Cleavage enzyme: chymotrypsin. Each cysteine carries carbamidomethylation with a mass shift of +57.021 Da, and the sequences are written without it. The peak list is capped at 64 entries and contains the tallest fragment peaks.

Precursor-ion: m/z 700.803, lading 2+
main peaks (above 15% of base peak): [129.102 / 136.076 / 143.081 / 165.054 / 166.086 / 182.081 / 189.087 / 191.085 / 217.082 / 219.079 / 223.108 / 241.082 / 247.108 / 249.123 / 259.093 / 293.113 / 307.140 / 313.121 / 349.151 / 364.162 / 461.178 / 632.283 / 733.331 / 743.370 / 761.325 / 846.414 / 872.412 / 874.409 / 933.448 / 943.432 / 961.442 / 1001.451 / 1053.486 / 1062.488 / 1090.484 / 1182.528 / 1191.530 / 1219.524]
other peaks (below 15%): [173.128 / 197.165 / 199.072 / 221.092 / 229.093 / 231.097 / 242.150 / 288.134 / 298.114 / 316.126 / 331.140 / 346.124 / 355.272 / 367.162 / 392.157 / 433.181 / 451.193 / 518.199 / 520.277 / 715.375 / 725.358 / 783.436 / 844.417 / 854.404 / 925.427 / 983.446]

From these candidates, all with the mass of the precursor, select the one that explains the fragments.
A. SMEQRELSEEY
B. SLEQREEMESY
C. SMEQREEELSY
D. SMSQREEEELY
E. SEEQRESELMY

SMEQRELSEEY (A). b and y ions matched in the spectrum: 11 for A, 4 for B, 8 for C, 4 for D and 5 for E.

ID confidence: almost certain
Annotation:
- 1090.484: b9+
- 293.113: y2-H2O+
- 182.081: y1+
- 136.076: imm(Y)
- 1062.488: a9+
- 191.085: a2+
- 874.409: b7+
- 1219.524: b10+
- 846.414: a7+
- 761.325: b6+
- 1191.530: a10+
- 217.082: int. SE
- 1182.528: y9+
- 961.442: b8+
- 219.079: b2+
- 943.432: b8-H2O+
- 733.331: a6+
- 632.283: b5+
- 933.448: a8+
- 241.082: int. EE-H2O
- 1053.486: y8+
- 189.087: int. SE-CO
- 259.093: int. EE
- 346.124: int. SEE
- 925.427: y7+
- 231.097: int. EE-CO
- 199.072: int. SE-H2O